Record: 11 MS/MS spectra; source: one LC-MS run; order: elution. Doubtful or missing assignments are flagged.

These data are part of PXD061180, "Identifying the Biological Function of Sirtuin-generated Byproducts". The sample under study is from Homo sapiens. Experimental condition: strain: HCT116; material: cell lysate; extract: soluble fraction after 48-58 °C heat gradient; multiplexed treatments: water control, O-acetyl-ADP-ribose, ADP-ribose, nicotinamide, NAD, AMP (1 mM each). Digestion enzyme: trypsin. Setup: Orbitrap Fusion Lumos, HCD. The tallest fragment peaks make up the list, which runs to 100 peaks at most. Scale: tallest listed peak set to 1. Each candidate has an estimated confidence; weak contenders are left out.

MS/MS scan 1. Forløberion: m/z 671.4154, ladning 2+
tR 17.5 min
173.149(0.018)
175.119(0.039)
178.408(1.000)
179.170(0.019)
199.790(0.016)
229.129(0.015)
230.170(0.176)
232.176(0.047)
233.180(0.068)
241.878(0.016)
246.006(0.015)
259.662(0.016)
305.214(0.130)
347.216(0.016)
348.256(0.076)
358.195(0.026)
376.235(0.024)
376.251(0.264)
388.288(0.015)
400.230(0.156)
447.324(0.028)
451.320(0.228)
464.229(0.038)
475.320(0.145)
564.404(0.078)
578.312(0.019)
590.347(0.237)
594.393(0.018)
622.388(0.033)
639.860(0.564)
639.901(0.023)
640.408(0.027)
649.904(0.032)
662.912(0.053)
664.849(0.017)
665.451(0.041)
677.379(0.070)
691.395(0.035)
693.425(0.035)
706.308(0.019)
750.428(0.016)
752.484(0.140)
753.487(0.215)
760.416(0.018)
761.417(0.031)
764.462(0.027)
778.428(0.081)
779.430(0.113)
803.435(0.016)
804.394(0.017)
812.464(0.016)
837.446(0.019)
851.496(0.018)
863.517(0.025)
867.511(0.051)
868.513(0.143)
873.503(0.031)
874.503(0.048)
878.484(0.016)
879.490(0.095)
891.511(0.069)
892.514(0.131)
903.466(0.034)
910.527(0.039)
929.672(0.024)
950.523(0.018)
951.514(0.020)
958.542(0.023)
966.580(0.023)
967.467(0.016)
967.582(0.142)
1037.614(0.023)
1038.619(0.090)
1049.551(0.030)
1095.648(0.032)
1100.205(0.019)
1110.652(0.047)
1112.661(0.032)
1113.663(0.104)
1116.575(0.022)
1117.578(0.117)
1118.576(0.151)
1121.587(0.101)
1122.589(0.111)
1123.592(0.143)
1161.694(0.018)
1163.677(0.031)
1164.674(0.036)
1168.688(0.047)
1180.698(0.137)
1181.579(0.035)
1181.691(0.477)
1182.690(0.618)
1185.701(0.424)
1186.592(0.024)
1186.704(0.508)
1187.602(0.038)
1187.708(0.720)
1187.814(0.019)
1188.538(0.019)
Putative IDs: {"(tmtpro)-AVDSTLK(tmtpro)": 0.80}
Assignments: {"305.214": "intact tag", "348.256": "a1", "376.251": "b1", "447.324": "a2", "451.320": "y1", "475.320": "b2", "564.404": "y2", "590.347": "b3", "665.451": "y3", "677.379": "b4", "750.428": "a5", "752.484": "y4", "760.416": "b5-H2O", "778.428": "b5", "863.517": "a6", "867.511": "y5", "873.503": "b6-H2O", "891.511": "b6", "966.580": "y6"}

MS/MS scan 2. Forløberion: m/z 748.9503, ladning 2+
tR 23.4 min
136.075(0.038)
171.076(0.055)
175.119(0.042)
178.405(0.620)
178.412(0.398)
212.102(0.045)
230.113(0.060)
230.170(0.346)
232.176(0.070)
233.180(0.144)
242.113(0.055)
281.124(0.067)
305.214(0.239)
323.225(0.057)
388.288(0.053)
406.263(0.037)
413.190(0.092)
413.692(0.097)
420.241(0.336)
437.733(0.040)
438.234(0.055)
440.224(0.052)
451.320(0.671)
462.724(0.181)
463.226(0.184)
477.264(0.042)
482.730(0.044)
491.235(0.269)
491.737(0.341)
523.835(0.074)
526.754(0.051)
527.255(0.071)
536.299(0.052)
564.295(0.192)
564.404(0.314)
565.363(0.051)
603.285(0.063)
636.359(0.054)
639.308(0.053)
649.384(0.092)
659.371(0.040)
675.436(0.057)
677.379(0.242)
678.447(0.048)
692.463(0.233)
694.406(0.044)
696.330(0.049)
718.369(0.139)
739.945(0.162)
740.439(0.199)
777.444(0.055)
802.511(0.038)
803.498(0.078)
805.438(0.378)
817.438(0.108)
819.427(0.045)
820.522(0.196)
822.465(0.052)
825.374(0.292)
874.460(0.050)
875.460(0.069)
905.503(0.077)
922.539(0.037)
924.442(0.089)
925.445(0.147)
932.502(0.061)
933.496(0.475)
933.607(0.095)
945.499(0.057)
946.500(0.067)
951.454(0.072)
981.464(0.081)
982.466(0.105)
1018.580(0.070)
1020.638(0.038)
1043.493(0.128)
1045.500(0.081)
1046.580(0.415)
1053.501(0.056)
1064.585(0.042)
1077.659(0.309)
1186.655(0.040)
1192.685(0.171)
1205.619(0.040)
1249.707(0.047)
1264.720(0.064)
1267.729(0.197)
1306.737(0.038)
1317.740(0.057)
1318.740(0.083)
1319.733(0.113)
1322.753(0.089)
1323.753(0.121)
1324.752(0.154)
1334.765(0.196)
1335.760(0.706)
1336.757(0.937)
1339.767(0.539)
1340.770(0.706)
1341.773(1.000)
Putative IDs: {"(tmtpro)-DGSLQQLK(tmtpro)": 0.98}
Molecular formula: C53[13C]14H115N13[15N]4O20 | Error: +0.3 ppm | Backbone bonds with an ion: 7 of 7 | From protein: Ras and Rab interactor 3 (RIN3, Q8TB24)
Assignments: {"305.214": "intact tag", "420.241": "b1", "451.320": "y1", "477.264": "b2", "536.299": "a3", "564.295": "b3", "564.404": "y2", "649.384": "a4", "659.371": "b4-H2O", "675.436": "y3-NH3", "677.379": "b4", "692.463": "y3", "739.945": "precursor-H2O++", "740.439": "precursor-NH3++", "777.444": "a5", "802.511": "y4-H2O", "803.498": "y4-NH3", "805.438": "b5", "820.522": "y4", "905.503": "a6", "933.496": "b6", "933.607": "y5", "1018.580": "a7", "1020.638": "y6", "1046.580": "b7", "1077.659": "y7"}

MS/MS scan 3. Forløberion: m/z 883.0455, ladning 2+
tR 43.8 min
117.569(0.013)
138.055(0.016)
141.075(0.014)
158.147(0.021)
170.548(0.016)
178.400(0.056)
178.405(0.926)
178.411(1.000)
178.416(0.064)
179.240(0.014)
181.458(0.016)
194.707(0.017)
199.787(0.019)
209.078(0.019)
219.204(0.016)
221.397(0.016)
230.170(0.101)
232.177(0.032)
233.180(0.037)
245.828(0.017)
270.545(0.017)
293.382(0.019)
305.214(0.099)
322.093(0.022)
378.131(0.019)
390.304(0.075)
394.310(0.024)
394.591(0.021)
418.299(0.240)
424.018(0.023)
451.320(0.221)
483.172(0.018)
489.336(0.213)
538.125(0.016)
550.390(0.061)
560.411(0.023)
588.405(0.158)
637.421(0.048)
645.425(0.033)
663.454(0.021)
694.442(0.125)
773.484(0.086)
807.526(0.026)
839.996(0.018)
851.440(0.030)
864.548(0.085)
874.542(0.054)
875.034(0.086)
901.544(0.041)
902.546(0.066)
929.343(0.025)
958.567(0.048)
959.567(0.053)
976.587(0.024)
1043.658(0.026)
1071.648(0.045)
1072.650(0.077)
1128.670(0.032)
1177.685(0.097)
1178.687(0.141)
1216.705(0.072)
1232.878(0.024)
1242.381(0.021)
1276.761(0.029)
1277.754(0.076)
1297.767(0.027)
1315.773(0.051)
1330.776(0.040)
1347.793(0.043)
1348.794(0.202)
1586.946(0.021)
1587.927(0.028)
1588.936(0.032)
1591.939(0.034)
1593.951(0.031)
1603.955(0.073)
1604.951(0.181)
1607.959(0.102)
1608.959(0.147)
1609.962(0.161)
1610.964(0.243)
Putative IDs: none found

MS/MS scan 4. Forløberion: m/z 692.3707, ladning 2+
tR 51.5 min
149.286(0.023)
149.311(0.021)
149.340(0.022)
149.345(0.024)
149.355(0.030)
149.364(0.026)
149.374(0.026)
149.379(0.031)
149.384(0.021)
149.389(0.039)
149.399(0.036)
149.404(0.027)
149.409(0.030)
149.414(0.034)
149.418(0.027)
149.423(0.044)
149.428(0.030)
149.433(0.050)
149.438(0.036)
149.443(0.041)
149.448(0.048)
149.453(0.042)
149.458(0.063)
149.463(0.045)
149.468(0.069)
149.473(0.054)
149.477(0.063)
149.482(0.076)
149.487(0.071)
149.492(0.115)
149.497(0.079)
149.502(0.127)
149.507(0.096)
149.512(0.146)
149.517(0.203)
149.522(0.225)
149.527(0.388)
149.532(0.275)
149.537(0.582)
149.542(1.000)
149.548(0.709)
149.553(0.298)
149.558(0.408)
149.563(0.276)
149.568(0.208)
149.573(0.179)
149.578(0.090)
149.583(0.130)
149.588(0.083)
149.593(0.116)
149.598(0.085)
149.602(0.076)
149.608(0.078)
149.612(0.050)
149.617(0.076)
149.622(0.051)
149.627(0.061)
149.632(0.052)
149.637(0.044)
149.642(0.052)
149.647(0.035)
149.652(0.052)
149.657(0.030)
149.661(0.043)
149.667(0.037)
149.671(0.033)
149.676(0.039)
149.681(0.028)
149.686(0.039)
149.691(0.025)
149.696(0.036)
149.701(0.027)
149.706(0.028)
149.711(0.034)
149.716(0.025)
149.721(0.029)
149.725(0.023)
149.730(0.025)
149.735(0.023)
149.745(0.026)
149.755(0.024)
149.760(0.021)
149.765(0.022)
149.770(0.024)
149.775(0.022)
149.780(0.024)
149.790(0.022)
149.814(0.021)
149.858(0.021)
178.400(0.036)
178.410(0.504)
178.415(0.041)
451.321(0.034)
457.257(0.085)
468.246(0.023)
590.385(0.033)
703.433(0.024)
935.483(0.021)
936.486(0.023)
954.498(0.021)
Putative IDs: unidentified

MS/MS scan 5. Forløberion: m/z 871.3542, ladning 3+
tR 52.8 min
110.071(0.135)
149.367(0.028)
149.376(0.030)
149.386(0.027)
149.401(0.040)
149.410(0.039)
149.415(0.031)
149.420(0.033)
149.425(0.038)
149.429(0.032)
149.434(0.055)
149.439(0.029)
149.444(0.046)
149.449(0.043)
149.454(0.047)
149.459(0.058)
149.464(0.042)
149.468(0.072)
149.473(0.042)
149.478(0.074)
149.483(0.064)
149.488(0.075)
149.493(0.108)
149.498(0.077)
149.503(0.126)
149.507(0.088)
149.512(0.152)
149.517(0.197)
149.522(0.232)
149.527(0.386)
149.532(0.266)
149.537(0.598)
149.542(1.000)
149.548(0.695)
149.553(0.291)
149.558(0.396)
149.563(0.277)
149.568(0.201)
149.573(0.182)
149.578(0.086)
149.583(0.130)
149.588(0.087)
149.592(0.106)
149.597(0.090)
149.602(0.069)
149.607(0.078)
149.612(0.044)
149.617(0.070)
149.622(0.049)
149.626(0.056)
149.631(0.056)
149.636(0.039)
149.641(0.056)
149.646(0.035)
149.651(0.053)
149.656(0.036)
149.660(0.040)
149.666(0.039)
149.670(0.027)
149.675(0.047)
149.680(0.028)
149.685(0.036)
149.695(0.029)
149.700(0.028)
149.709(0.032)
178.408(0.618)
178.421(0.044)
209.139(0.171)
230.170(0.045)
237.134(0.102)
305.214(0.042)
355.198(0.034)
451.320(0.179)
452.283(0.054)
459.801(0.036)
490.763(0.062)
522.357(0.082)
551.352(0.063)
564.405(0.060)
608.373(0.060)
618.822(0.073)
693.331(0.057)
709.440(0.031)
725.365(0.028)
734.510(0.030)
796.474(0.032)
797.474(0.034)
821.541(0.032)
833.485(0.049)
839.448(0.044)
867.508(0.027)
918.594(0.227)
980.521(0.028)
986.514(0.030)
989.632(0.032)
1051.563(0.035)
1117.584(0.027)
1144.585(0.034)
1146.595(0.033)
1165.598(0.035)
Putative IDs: no confident match

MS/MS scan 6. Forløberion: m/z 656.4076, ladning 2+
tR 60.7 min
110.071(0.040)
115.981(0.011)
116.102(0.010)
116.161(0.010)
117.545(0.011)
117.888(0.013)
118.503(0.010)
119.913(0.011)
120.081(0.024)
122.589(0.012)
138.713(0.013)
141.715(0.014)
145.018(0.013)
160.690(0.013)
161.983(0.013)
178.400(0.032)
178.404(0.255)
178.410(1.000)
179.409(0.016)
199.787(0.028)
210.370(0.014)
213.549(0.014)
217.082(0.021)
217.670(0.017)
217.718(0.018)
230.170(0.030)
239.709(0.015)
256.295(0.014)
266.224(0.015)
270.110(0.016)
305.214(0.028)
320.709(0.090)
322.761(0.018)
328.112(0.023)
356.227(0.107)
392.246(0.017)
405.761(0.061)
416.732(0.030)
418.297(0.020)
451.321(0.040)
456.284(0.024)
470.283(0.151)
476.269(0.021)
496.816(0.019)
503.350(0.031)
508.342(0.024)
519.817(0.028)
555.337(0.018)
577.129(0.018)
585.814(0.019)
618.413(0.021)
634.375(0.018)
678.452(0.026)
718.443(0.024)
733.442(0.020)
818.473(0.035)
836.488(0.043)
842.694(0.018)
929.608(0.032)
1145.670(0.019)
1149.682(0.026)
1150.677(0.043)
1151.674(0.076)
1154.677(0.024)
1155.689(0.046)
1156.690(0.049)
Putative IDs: unidentified

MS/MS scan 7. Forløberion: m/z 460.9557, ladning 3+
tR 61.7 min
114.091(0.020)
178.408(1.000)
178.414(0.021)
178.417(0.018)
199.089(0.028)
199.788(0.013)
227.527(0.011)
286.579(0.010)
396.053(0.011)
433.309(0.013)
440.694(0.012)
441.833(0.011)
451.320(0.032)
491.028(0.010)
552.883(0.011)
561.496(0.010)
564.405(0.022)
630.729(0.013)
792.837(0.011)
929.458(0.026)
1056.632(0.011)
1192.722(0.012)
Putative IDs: unknown

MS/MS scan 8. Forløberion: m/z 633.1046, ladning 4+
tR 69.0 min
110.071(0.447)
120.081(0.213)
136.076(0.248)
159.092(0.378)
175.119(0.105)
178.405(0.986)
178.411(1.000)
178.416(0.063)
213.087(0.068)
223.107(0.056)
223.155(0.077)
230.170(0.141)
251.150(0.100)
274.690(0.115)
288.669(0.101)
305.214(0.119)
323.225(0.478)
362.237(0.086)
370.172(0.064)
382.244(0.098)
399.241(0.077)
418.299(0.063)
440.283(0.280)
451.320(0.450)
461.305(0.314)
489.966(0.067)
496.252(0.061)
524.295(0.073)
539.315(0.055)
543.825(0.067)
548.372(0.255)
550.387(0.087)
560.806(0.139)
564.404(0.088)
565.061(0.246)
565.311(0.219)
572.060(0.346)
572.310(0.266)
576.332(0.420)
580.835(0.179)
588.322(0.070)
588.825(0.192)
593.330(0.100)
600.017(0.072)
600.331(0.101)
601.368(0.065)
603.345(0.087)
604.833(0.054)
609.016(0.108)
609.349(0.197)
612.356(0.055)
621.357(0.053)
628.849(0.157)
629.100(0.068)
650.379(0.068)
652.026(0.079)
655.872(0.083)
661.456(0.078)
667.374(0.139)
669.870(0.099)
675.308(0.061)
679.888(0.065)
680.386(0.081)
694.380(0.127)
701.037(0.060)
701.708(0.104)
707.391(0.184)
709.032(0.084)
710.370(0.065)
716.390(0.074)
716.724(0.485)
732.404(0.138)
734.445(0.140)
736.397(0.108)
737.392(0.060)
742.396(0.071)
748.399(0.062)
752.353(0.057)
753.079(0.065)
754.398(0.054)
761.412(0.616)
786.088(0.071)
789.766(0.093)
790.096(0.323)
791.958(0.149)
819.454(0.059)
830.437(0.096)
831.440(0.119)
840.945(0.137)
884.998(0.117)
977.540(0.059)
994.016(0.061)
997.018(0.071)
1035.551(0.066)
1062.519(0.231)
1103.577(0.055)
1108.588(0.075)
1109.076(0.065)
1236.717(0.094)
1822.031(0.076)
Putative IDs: unknown

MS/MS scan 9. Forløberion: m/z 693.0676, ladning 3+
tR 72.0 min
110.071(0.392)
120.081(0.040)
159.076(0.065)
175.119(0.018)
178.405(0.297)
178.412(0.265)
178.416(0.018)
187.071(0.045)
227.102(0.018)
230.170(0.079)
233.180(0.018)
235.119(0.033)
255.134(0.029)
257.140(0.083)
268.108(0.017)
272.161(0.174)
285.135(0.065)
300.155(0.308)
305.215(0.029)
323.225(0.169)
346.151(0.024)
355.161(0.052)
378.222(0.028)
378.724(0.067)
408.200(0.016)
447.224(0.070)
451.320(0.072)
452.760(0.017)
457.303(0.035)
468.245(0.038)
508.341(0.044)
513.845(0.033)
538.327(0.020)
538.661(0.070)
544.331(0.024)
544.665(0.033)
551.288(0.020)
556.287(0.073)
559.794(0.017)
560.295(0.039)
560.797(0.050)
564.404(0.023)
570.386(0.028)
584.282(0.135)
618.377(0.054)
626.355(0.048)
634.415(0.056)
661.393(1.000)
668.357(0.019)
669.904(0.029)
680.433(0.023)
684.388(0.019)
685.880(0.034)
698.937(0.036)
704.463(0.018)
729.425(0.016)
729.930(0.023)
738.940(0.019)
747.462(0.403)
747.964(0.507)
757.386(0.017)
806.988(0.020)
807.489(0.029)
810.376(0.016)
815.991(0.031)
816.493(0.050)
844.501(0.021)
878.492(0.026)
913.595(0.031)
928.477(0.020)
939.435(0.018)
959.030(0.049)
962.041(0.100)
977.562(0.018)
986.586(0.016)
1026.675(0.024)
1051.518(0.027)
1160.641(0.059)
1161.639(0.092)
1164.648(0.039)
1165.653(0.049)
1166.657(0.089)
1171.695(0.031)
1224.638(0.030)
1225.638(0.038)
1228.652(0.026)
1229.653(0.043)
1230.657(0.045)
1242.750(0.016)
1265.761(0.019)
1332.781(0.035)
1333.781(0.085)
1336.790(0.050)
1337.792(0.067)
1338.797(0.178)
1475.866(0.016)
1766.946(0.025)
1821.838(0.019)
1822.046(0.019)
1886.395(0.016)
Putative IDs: no confident match

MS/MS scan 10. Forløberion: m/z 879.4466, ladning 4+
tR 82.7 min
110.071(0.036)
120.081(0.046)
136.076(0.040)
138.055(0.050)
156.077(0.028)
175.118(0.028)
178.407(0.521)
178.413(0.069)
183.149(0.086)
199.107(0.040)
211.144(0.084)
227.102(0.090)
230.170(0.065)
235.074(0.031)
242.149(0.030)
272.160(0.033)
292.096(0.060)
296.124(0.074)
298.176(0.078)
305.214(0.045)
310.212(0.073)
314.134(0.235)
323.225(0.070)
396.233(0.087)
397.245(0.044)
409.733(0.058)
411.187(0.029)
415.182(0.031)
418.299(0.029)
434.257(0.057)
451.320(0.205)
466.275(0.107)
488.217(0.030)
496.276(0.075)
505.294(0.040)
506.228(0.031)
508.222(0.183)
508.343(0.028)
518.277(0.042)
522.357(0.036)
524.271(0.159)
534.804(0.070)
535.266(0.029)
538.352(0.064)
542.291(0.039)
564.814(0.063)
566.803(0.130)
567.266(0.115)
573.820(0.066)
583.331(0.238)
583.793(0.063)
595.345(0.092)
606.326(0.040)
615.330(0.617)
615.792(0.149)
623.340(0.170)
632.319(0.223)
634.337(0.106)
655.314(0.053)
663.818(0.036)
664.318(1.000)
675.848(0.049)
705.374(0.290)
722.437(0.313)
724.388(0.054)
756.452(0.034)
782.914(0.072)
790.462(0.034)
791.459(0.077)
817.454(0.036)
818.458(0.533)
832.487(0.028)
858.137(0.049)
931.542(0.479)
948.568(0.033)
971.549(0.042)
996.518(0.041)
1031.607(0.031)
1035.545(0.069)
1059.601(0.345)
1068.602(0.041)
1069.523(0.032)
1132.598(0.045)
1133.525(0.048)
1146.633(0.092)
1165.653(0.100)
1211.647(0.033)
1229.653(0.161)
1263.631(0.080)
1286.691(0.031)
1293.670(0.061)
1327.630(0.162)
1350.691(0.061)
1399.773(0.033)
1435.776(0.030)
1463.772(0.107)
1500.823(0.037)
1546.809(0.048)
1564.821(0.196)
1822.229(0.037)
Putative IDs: unidentified

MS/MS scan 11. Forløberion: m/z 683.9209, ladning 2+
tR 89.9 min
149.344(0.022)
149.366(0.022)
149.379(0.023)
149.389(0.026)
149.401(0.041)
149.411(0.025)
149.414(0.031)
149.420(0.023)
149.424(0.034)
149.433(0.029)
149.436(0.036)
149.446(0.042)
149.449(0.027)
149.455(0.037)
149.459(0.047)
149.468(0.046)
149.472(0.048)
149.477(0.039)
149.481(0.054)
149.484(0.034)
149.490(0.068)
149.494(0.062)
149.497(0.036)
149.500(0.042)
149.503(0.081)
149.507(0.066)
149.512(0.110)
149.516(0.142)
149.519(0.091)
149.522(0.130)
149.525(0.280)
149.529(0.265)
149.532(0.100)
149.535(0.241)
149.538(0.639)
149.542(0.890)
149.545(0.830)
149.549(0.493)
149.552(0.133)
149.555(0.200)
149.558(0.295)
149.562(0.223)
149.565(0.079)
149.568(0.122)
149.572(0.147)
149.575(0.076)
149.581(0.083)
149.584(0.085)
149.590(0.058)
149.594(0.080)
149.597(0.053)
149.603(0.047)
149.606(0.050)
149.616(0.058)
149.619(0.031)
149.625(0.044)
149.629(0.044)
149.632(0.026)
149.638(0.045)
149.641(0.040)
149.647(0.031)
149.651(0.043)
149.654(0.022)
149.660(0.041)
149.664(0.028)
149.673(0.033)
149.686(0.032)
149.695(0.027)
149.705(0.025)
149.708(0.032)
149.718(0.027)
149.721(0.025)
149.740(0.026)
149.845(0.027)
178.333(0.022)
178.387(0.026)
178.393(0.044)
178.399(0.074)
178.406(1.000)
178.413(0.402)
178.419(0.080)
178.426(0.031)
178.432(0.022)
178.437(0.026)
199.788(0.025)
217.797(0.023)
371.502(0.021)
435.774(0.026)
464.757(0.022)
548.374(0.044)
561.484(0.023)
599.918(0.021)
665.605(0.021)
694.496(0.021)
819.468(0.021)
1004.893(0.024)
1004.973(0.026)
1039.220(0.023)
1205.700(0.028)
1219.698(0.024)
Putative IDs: none found